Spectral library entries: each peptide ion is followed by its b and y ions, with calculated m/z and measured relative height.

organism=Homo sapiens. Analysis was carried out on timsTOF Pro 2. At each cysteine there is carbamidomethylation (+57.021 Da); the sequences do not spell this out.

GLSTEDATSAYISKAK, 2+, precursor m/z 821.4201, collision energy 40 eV
moz: 258.14 | abundance: 100 | annotation: b3+
moz: 433.28 | abundance: 99 | annotation: y4+
moz: 488.24 | abundance: 23 | annotation: b5+
moz: 603.26 | abundance: 48 | annotation: b6+
moz: 709.42 | abundance: 42 | annotation: y6+
moz: 775.35 | abundance: 64 | annotation: b8+
moz: 867.49 | abundance: 67 | annotation: y8+
moz: 968.54 | abundance: 54 | annotation: y9+
moz: 1096.48 | abundance: 40 | annotation: b11+
moz: 1154.61 | abundance: 81 | annotation: y11+
moz: 1283.65 | abundance: 8 | annotation: y12+

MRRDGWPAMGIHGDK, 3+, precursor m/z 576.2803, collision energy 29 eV
moz: 319.16 | abundance: 73 | annotation: y3+
moz: 401.69 | abundance: 93 | annotation: b6++
moz: 450.22 | abundance: 80 | annotation: b7++
moz: 456.22 | abundance: 59 | annotation: y4+
moz: 463.23 | abundance: 84 | annotation: y9++
moz: 485.74 | abundance: 100 | annotation: b8++
moz: 551.26 | abundance: 88 | annotation: b9++
moz: 569.30 | abundance: 55 | annotation: y5+
moz: 579.77 | abundance: 78 | annotation: b10++
moz: 616.30 | abundance: 45 | annotation: b5+
moz: 626.33 | abundance: 9 | annotation: y6+
moz: 636.31 | abundance: 6 | annotation: b11++
moz: 704.84 | abundance: 86 | annotation: b12++
moz: 733.35 | abundance: 51 | annotation: b13++
moz: 757.37 | abundance: 16 | annotation: y7+
moz: 790.86 | abundance: 55 | annotation: b14++
moz: 802.38 | abundance: 93 | annotation: b6+
moz: 828.40 | abundance: 42 | annotation: y8+
moz: 1111.54 | abundance: 30 | annotation: y10+

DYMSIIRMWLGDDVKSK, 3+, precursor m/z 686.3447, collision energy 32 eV
moz: 234.14 | abundance: 69 | annotation: y2+
moz: 279.10 | abundance: 88 | annotation: b2+
moz: 362.24 | abundance: 53 | annotation: y3+
moz: 374.70 | abundance: 77 | annotation: y7++
moz: 410.14 | abundance: 59 | annotation: b3+
moz: 461.31 | abundance: 61 | annotation: y4+
moz: 497.17 | abundance: 64 | annotation: b4+
moz: 576.34 | abundance: 7 | annotation: y5+
moz: 610.25 | abundance: 38 | annotation: b5+
moz: 655.33 | abundance: 50 | annotation: b10++
moz: 667.85 | abundance: 57 | annotation: y11++
moz: 691.36 | abundance: 100 | annotation: y6+
moz: 724.39 | abundance: 48 | annotation: y12++
moz: 741.35 | abundance: 82 | annotation: b12++
moz: 748.38 | abundance: 89 | annotation: y7+
moz: 780.93 | abundance: 57 | annotation: y13++
moz: 824.45 | abundance: 66 | annotation: y14++
moz: 861.47 | abundance: 43 | annotation: y8+
moz: 879.44 | abundance: 72 | annotation: b7+
moz: 889.97 | abundance: 98 | annotation: y15++
moz: 1010.48 | abundance: 43 | annotation: b8+
moz: 1178.59 | abundance: 38 | annotation: y10+
moz: 1196.56 | abundance: 15 | annotation: b9+

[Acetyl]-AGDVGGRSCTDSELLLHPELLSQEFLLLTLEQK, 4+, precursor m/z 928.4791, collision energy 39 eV
moz: 275.17 | abundance: 26 | annotation: y2+
moz: 385.17 | abundance: 11 | annotation: b4+
moz: 404.21 | abundance: 24 | annotation: y3+
moz: 479.30 | abundance: 25 | annotation: y8++
moz: 517.30 | abundance: 42 | annotation: y4+
moz: 618.35 | abundance: 90 | annotation: y5+
moz: 655.32 | abundance: 15 | annotation: b7+
moz: 667.77 | abundance: 23 | annotation: b13++
moz: 724.31 | abundance: 18 | annotation: b14++
moz: 731.43 | abundance: 100 | annotation: y6+
moz: 781.45 | abundance: 23 | annotation: y13++
moz: 837.39 | abundance: 21 | annotation: b16++
moz: 844.51 | abundance: 44 | annotation: y7+
moz: 951.04 | abundance: 21 | annotation: y16++
moz: 957.60 | abundance: 39 | annotation: y8+
moz: 1018.97 | abundance: 21 | annotation: b19++
moz: 1075.51 | abundance: 16 | annotation: b20++
moz: 1104.67 | abundance: 15 | annotation: y9+
moz: 1118.45 | abundance: 9 | annotation: b11+
moz: 1132.05 | abundance: 38 | annotation: b21++
moz: 1132.65 | abundance: 9 | annotation: y19++
moz: 1175.57 | abundance: 18 | annotation: b22++
moz: 1233.71 | abundance: 18 | annotation: y10+
moz: 1239.60 | abundance: 25 | annotation: b23++
moz: 1304.12 | abundance: 33 | annotation: b24++
moz: 1377.66 | abundance: 11 | annotation: b25++
moz: 1434.20 | abundance: 24 | annotation: b26++
moz: 1490.74 | abundance: 12 | annotation: b27++

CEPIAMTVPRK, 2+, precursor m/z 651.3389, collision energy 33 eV
moz: 290.08 | abundance: 53 | annotation: b2+
moz: 387.13 | abundance: 42 | annotation: b3+
moz: 400.27 | abundance: 100 | annotation: y3+
moz: 499.34 | abundance: 51 | annotation: y4+
moz: 500.22 | abundance: 65 | annotation: b4+
moz: 571.25 | abundance: 47 | annotation: b5+
moz: 600.38 | abundance: 55 | annotation: y5+
moz: 702.29 | abundance: 42 | annotation: b6+
moz: 731.42 | abundance: 74 | annotation: y6+
moz: 802.46 | abundance: 87 | annotation: y7+
moz: 803.34 | abundance: 58 | annotation: b7+
moz: 915.54 | abundance: 83 | annotation: y8+
moz: 1012.60 | abundance: 65 | annotation: y9+
moz: 1141.64 | abundance: 33 | annotation: y10+

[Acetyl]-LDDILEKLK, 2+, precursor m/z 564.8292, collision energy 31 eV
moz: 386.16 | abundance: 86 | annotation: b3+
moz: 499.24 | abundance: 58 | annotation: b4+
moz: 517.33 | abundance: 57 | annotation: y4+
moz: 630.42 | abundance: 100 | annotation: y5+
moz: 743.50 | abundance: 49 | annotation: y6+
moz: 869.46 | abundance: 27 | annotation: b7+
moz: 982.55 | abundance: 69 | annotation: b8+